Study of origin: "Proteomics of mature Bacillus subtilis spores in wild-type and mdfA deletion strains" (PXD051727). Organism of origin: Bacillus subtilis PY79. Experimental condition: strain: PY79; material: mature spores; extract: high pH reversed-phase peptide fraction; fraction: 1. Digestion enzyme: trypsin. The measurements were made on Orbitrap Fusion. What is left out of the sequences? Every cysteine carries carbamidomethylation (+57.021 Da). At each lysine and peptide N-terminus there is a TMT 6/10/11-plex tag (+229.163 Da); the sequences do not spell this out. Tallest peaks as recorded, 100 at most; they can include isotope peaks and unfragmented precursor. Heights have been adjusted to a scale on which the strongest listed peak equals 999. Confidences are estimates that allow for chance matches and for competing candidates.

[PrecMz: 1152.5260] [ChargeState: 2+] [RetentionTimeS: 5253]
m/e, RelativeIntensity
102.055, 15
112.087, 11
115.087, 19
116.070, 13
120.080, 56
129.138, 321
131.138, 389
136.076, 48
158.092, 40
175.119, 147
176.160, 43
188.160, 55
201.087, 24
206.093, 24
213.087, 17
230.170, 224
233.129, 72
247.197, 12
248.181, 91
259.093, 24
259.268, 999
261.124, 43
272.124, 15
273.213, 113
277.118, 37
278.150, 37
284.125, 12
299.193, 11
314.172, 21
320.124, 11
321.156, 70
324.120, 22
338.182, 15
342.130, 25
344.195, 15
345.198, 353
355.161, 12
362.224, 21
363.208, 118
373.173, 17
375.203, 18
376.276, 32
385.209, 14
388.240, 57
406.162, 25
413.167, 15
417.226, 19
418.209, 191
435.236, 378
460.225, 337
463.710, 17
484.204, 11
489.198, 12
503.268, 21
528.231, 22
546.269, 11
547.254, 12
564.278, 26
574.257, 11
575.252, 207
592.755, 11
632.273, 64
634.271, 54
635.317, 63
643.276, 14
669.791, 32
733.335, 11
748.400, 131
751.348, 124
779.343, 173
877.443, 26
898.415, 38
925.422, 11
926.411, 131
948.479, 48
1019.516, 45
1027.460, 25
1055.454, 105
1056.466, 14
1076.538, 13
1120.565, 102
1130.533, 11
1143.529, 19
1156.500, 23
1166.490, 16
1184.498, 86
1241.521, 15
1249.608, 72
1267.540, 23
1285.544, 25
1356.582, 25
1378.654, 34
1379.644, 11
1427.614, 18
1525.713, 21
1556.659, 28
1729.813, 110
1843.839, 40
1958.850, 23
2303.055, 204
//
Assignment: DN[Deamidated]DGFFEETAAEIAEPYR
Est. probability: 99%
Alternative assignments: n/a
Monoisotopic mass: 2303.0433 Da; Error: -2.5 ppm; Taxon: Bacillus subtilis; Neutral mass: 2303.037 Da; Stretches of unproven order: none
Ion assignments: 131.138: tag reporter, 435.236: y3, 345.198: b1, 460.225: b2, 129.138: tag reporter, 230.170: intact tag, 575.252: b3, 418.209: y3-NH3, 779.343: b5, 175.119: y1, 748.400: y6, 926.411: b6, 751.348: a5, 1729.813: y15, 1055.454: b7, 1120.565: y10, 1184.498: b8, 233.129: int PY-CO, 1249.608: y11, 321.156: y2-NH3, 632.273: b4, 635.317: y5, 120.080: imm(F), 948.479: y8, 136.076: imm(Y), 1019.516: y9, 261.124: int PY, 158.092: y1-NH3, 898.415: a6, 277.118: int FE, 1378.654: y12, 1556.659: b12, 564.278: y4, 877.443: y7, 1356.582: b10, 1285.544: b9, 406.162: int FEE, 1027.460: a7, 259.093: int EE, 201.087: int AE, 1156.500: a8, 1267.540: b9-H2O, 314.172: int AEI, 1525.713: y13, 417.226: y3-H2O, 1143.529: parent-H2O^2+, 1427.614: b11, 373.173: int ETAA, 1166.490: b8-H2O, 102.055: imm(E), 338.182: y2, 272.124: int AAE, 385.209: int AAEI, 1056.466: b7 M+1, 547.254: a3, 546.269: y4-H2O, 112.087: imm(R-NH3), 320.124: int DGF